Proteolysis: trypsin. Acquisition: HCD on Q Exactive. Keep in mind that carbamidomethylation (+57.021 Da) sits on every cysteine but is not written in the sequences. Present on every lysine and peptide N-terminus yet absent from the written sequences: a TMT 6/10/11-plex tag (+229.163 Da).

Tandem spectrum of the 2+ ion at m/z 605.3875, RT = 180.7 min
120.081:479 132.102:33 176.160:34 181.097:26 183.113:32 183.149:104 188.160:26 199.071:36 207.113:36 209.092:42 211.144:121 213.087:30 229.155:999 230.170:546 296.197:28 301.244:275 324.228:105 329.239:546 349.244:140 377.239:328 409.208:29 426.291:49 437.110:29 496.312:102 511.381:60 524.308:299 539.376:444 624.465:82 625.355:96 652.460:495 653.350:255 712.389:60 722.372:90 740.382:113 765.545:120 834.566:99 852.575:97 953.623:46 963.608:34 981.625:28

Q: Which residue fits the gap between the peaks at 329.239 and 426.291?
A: The gap amounts to 97.052; the matching residue is proline (P) at residue mass 97.053.

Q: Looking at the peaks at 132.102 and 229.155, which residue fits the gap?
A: The separation is 97.053, consistent with proline (P) at residue mass 97.053.

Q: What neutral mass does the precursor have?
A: In daltons, 1208.760, from (m/z − 1.00728) × 2.

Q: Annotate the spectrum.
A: 132.102 (y1 +I); 229.155 (y2 +P); 329.239 (b1 +V); 426.291 (b2 +P); 539.376 (b3 +L); 652.460 (b4 +L); 765.545 (b5 +L); 852.575 (b6 +S); 981.625 (b7 +E); 211.144 (y2-H2O); 834.566 (b6-H2O); 963.608 (b7-H2O); 301.244 (a1); 511.381 (a3); 624.465 (a4); 953.623 (a7); 324.228 (int(PLL)); 230.170 (whole tag)

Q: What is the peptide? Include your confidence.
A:
1. VPLLLSEPI, probability 99%

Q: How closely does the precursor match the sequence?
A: Expected m/z 605.3864; deviation +1.8 ppm.

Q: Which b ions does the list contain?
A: b1, b2, b3, b4, b5, b6 and b7.

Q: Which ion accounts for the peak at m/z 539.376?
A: At m/z 539.376 the ion is b3, which denotes the first 3 residues (VPL), charge 1+.

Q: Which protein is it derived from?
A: Apolipoprotein B-100 (APOB, P04114), residues 2026 to 2034.